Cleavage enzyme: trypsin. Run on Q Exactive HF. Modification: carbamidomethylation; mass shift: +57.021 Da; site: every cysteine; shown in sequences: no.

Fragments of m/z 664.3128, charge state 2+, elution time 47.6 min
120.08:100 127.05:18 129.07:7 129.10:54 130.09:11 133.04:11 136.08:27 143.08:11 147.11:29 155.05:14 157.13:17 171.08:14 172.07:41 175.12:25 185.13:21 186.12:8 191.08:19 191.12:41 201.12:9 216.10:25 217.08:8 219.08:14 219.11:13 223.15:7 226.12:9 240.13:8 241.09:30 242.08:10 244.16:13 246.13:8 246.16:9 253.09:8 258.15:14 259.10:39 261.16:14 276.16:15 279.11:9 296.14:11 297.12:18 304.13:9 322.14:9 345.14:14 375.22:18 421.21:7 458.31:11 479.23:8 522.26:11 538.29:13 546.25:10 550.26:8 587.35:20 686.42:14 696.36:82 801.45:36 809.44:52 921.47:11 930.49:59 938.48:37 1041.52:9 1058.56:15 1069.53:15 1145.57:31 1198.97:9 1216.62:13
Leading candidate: GNSMEIGTYVEK - 99%
Modifications: none; Precursor error: -1.1 ppm; Bond coverage: 9 of 11; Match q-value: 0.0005; Precursor neutral mass: 1326.611 Da; Order not shown by the fragments: G1-N2, G7-T8
Peak annotations: 147.11 = y1, 276.16 = y2, 375.22 = y3, 538.29 = y4, 696.36 = y6, 809.44 = y7, 938.48 = y8, 1069.53 = y9, 172.07 = b2, 259.10 = b3, 129.10 = y1-H2O, 130.09 = y1-NH3, 258.15 = y2-H2O, 921.47 = y8-NH3, 155.05 = b2-NH3, 241.09 = b3-H2O, 242.08 = b3-NH3, 136.08 = immonium Y